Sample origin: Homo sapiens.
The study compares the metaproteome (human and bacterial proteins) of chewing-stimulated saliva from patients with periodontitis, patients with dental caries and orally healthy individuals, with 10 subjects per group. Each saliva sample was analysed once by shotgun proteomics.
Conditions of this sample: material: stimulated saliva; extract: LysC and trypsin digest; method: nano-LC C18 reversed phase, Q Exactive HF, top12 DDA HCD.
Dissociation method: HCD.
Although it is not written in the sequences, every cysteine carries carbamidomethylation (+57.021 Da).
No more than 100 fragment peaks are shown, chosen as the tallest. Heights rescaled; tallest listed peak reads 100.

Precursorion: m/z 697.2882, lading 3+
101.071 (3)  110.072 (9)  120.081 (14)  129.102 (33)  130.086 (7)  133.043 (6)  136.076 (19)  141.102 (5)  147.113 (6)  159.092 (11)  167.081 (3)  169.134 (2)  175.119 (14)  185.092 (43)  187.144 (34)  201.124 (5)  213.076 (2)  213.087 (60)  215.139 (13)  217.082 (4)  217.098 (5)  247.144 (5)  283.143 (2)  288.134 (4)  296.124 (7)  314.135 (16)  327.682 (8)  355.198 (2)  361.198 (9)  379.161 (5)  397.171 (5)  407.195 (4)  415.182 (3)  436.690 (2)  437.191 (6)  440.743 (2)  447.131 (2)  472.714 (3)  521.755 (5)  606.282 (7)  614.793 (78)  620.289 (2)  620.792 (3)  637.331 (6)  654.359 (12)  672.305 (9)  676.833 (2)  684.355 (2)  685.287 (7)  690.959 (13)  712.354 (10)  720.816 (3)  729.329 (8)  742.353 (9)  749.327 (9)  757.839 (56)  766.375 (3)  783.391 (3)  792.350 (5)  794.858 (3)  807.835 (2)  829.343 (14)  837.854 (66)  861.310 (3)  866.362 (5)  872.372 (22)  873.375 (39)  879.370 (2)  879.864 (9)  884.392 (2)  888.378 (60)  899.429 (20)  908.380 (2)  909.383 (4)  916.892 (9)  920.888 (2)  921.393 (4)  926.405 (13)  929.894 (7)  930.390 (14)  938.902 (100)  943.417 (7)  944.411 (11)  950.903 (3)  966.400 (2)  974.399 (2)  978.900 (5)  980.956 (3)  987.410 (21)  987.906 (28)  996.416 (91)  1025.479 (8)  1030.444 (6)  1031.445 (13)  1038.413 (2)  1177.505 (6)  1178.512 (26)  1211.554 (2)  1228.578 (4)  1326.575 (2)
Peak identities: {"y1+": 175.119, "y2+": 361.198, "y4+": 654.359, "y4++": 327.682, "y7++": 521.755, "y8+": 1228.578, "y8++": 614.793, "y9++": 672.305, "y10++": 729.329, "y11++": 757.839, "y12++": 837.854, "y13++": 888.378, "y14++": 938.902, "y15++": 996.416, "b2+": 213.087, "b3+": 314.135, "b4+": 415.182, "b8+": 861.310, "y4-NH3+": 637.331, "y5-NH3+": 766.375, "y6-NH3+": 926.405, "y7-NH3+": 1025.479, "y8-NH3+": 1211.554, "y8-NH3++": 606.282, "y9-NH3+": 1326.575, "y10-NH3++": 720.816, "y11-NH3++": 749.327, "y12-NH3++": 829.343, "y13-H2O++": 879.370, "y13-NH3++": 879.864, "y14-H2O++": 929.894, "y14-NH3++": 930.390, "y15-H2O++": 987.410, "y15-NH3++": 987.906, "b3-H2O+": 296.124, "b4-H2O+": 397.171, "a2+": 185.092, "p-H2O+++": 690.959, "int. DT": 217.082, "int. CGND": 447.131, "imm. H": 110.072, "imm. C(cam)": 133.043, "imm. W": 159.092}
Best candidate: PDTTCGNDWVCEHRWR at M+1 (prob. 0.90)
Modified residues: only the fixed ones
Formula: C87H125N29O28S2
Share of listed intensity explained: 67%
Cleavages seen: 12 of 15
Residues whose order the peaks leave open: V10-E12, H13-R14